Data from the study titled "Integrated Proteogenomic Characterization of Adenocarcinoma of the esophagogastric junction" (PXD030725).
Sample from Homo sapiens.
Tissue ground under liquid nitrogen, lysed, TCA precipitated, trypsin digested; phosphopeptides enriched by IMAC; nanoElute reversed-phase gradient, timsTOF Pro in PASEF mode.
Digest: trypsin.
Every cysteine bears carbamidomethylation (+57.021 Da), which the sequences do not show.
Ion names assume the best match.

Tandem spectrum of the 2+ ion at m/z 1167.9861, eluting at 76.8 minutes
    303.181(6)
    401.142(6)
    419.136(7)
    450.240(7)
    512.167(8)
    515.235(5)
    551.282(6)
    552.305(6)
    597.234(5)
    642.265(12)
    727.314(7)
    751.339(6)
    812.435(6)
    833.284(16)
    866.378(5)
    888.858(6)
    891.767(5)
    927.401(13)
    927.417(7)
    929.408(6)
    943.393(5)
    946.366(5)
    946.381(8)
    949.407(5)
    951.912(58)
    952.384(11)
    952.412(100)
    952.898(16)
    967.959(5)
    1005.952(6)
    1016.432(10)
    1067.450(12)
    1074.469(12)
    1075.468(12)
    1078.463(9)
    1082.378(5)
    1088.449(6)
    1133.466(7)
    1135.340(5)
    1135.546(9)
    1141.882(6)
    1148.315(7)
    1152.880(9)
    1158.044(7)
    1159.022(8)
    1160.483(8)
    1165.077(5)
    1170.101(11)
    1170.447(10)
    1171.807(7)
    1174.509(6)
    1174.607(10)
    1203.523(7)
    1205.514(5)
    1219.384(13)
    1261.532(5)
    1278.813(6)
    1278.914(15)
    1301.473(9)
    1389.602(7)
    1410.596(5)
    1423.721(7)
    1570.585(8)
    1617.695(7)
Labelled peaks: {"y2 +QR": 303.18, "y3 +F": 450.24, "y7": 927.40, "y8 +F": 1074.47, "y9 +E": 1203.52, "y10 +W": 1389.60, "y12 +DL": 1617.70, "y15^2 +PGM": 951.91, "y16^2 +E": 1016.43, "b8": 833.28, "b9 +L": 946.38, "y13-17^2": 866.38, "y15-17^2": 943.39, "y15^2 M+1": 952.41, "y8 M+1": 1075.47}
Ranking:
- SDTEPGMDLWEFCSETFQR	confident
Mods: only the fixed ones
Molecular formula: C100H143N25O36S2
Calculated mass: 2333.9569 Da
Precursor error: +0.3 ppm
Backbone bonds with an ion: 10 of 18
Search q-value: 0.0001
Protein match: E3 ubiquitin-protein ligase RNF213 (RNF213, Q63HN8)
Order not shown by the fragments: S1-T3, P5-M7, C13-T16, Q18-R19